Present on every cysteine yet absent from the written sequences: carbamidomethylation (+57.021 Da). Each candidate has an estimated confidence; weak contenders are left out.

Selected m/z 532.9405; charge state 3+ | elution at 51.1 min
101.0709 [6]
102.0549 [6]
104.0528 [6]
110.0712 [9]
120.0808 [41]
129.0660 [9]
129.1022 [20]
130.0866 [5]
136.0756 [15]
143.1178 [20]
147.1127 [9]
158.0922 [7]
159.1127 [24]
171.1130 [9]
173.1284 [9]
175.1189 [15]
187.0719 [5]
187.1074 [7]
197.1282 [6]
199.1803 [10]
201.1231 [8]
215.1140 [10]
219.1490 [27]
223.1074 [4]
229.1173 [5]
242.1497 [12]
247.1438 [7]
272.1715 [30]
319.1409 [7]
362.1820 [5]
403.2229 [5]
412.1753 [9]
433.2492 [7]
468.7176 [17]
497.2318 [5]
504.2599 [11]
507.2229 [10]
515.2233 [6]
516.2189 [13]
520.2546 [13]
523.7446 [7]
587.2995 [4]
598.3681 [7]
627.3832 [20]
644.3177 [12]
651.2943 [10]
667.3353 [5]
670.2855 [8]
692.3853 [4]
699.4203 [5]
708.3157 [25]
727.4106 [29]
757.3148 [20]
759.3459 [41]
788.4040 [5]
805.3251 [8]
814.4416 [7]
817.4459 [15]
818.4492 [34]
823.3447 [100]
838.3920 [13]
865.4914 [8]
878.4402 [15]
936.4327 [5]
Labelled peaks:
y1: 147.1127
y4: 507.2229
y5: 670.2855
y6: 757.3148
b6: 598.3681
b7: 727.4106
y1-H2O: 129.1022
y1-NH3: 130.0866
b2-NH3^2+: 120.0808
E immonium: 102.0549
Y immonium: 136.0756
Interpretation: VRATLGEISYACEK
Estimated confidence: 0.90
Modified residues: only the fixed ones
Explained intensity: 20%
Bond coverage: 6 of 13
Measured neutral mass: 1595.800 Da
Another precursor seems to contribute: AGLNGMTM(ox)PR (2+), giving b2 129.0660, y1 175.1189, b3 242.1497, y2 272.1715, y4 520.2546, y5 651.2943, y6 708.3157

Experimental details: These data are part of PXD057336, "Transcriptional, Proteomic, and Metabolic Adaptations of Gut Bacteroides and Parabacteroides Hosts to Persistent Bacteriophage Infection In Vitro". Digestion enzyme: trypsin. Spectra from Orbitrap Exploris 480, fragmentation method HCD.